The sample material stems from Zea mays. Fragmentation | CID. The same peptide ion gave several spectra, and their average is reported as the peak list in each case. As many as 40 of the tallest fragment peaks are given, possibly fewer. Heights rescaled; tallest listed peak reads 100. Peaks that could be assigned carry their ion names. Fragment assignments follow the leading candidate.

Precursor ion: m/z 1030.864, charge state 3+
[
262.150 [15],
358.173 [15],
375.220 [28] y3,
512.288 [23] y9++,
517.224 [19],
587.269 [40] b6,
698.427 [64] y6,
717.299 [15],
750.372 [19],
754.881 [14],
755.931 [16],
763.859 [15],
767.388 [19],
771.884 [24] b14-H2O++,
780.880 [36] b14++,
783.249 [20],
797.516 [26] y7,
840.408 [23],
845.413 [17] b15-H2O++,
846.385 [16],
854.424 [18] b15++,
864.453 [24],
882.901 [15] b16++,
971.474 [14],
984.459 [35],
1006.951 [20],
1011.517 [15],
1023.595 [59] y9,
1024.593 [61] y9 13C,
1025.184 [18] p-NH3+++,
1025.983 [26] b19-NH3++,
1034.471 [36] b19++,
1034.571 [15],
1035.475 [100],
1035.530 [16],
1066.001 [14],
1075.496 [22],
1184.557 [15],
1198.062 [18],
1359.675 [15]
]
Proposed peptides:
- EGSAELPLHVWNNLFGSDTPEVPLIEVK, 90%
Modified residues: none
Molecular formula: C141H216N34O44
Calculated mass: 3089.5710 Da
Share of listed intensity explained: 48%